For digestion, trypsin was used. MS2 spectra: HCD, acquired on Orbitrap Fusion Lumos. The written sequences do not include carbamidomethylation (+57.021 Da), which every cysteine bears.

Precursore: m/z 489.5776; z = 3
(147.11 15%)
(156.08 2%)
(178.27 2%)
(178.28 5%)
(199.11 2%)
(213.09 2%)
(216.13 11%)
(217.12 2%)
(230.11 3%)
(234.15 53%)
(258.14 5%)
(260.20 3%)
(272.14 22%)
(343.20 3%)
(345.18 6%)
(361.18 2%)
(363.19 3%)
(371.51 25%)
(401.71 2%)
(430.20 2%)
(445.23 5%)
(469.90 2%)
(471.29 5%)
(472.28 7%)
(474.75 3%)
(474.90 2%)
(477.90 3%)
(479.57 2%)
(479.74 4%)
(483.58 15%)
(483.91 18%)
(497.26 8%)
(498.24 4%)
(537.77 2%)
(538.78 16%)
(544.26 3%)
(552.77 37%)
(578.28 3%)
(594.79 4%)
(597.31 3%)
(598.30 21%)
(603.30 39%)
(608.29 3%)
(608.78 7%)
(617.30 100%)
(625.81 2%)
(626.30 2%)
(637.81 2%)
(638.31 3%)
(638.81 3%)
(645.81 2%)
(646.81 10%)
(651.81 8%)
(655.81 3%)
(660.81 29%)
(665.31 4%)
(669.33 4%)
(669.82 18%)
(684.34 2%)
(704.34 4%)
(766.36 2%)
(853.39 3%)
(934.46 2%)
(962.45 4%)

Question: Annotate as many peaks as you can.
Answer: y1 147.11, y2 234.15, y3 363.19, y5 578.28, y6 665.31, y7 766.36, y8 853.39, y11 2+ 598.30, y12 2+ 655.81, b2 272.14, b4 2+ 258.14, b7 2+ 401.71, b8 2+ 445.23, b10 2+ 552.77, b11 2+ 617.30, b12 2+ 660.81, y2-H2O 216.13, y2-NH3 217.12, y3-H2O 345.18, y9-H2O 934.46, y12-H2O 2+ 646.81, b4-H2O 497.26, b4-NH3 498.24, b5-NH3 597.31, b6-NH3 684.34, b9-H2O 2+ 479.74, b10-NH3 2+ 544.26, b11-H2O 2+ 608.29, b11-NH3 2+ 608.78, b12-H2O 2+ 651.81, p-H2O 3+ 483.58, p-NH3 3+ 483.91

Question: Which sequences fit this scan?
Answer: RDSRVSTSSQESK
Conf.: 0.99

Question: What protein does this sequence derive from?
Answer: Zinc finger CCCH domain-containing protein 14 (ZC3H14, Q6PJT7, Homo sapiens), residues 127 to 139.

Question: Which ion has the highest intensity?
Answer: The identity of the m/z 617.30 peak is b11 2+: the first 11 residues (RDSRVSTSSQE), charge 2+.

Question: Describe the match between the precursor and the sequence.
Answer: The error is -0.8 ppm, given a calculated m/z of 489.5780.

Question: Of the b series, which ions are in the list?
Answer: b2, b4, b7, b8, b10, b11 and b12.